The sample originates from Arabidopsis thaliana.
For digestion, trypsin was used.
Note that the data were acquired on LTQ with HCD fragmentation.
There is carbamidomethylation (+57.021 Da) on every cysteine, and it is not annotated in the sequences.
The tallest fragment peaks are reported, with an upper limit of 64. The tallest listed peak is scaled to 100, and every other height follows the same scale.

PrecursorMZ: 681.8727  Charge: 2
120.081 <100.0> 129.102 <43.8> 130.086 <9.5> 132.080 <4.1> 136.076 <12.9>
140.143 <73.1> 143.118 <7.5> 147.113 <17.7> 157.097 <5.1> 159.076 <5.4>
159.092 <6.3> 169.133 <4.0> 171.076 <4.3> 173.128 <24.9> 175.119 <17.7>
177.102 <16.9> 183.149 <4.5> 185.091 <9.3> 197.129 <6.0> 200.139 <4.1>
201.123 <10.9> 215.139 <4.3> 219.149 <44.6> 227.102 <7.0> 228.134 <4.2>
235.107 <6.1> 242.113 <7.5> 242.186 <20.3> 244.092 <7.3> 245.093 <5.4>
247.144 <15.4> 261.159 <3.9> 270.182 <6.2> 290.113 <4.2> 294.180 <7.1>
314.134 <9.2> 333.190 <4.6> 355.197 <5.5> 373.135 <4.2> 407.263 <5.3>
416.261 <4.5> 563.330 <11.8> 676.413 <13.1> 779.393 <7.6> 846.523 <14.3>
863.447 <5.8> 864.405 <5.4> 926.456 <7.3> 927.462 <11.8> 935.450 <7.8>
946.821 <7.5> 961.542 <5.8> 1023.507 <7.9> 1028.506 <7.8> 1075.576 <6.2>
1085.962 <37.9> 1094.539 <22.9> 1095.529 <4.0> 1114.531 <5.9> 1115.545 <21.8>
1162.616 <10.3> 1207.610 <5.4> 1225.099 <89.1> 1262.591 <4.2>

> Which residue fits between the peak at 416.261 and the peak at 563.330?
Spacing 147.069 -> phenylalanine (F), residue mass 147.068.

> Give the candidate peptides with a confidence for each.
SLSNDGLLFIQR (0.99)

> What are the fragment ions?
120.081 [immonium F], 173.128 [a2], 175.119 [y1], 201.123 [b2], 416.261 [y3], 563.330 [y4], 676.413 [y5], 846.523 [y7], 961.542 [y8], 1162.616 [y10]

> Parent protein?
IAA-amino acid hydrolase ILR1 (ILR1, P54968), residues 295 to 306; it is shared, with other genes numbering 4.